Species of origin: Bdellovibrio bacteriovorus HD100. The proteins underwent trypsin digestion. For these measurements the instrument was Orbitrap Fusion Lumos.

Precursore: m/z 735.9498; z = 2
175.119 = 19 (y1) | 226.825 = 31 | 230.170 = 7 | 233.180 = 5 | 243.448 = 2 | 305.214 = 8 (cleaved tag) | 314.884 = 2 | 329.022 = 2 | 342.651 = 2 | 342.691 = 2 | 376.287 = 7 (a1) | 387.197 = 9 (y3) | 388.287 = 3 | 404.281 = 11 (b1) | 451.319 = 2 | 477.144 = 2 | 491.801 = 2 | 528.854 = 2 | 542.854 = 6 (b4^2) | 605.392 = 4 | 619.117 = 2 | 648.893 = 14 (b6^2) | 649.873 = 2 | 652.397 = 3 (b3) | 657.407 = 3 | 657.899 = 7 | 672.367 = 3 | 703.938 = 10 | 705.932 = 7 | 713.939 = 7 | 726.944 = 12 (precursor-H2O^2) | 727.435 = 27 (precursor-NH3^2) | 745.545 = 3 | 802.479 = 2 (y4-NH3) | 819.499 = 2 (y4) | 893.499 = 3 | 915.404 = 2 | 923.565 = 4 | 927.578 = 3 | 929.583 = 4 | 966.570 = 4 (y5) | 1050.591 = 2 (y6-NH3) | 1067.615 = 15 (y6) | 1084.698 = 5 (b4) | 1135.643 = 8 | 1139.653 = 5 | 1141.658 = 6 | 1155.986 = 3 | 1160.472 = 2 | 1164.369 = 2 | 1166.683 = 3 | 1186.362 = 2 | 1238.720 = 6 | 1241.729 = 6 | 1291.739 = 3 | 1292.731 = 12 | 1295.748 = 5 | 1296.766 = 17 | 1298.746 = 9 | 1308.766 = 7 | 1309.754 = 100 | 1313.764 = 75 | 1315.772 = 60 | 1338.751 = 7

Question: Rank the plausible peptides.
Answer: (tmtpro)-VTFK(tmtpro)PDR
Est. probability: 98%

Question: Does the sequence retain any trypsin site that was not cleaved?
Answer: It has none.

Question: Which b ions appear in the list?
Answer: b1, b3, b4 and b6.

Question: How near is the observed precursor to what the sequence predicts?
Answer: Against the calculated m/z of 735.9498, the error is -0.1 ppm.

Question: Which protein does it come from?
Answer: DNA gyrase subunit B (gyrB, Q6MRR8), residues 170 to 176.